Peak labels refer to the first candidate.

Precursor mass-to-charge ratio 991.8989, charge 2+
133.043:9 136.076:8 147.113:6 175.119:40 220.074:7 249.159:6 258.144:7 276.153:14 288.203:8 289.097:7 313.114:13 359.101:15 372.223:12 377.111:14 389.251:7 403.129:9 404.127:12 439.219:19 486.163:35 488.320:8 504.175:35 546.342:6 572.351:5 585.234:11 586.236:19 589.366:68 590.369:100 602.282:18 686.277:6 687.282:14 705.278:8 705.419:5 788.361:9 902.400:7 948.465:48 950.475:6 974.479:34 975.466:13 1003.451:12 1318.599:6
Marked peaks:
y1 +K	147.113
y2 +E	276.153
y3 +Y	439.219
y4 +Y	602.282
y5 +W	788.361
y6 +N	902.400
y7 +T	1003.451
y10 +DSL	1318.599
b3 +C[Carbamidomethyl]SE	377.111
y2-H2O	258.144
b3-H2O	359.101
a1	133.043
a2	220.074
imm. Y	136.076
Top candidate: C[Carbamidomethyl]SEC[Carbamidomethyl]QDSLTNWYYEK
Assignment confidence: confident, 99%
Mods: carbamidomethylation on C1 and carbamidomethylation on C4 | Chemical formula: C84H119N21O31S2 | Calculated mass: 1981.7822 Da | Matched intensity: 22% | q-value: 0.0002 | Neutral mass: 1981.783 Da | Residues the ladder does not order: C1-E3, C4-Q5, D6-L8

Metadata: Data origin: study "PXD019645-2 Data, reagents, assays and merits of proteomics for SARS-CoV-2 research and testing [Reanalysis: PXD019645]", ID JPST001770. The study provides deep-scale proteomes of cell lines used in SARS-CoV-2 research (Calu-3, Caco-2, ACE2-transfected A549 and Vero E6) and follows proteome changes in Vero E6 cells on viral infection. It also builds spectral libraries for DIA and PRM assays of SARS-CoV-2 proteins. The sample was digested using trypsin. Instrument: Orbitrap Fusion Lumos.